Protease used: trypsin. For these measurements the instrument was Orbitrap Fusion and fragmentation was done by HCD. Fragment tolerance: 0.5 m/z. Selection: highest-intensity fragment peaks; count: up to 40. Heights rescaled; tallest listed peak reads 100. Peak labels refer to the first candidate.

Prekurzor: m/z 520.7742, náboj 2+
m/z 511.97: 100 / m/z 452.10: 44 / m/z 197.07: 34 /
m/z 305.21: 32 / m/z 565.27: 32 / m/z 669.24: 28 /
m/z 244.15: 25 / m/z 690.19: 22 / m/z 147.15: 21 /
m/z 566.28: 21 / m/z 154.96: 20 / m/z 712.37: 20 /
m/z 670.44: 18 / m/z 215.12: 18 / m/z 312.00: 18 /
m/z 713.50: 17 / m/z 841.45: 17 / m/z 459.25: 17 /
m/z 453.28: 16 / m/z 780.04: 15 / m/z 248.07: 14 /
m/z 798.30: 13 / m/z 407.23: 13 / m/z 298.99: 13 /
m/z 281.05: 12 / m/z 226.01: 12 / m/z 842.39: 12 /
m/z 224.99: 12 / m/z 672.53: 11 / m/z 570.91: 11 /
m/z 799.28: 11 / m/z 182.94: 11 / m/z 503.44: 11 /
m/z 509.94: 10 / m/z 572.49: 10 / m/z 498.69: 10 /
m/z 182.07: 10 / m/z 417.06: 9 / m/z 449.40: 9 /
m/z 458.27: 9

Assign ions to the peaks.
147.15: y1, 248.07: y2, 305.21: y3, 452.10: y4, 565.27: y5, 712.37: y6, 841.45: y7, 182.07: b2-H2O, 182.94: b2-NH3, 312.00: b3-NH3, 458.27: b4-H2O, 459.25: b4-NH3, 511.97: precursor-H2O++, 453.28: y4 M+1, 842.39: y7 M+1

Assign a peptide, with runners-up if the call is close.
QAEFLFGTK, 0.99

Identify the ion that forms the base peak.
The ion observed at m/z 511.97 is precursor-H2O++. It represents the whole peptide after loss of water.

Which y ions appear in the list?
y1, y2, y3, y4, y5, y6 and y7.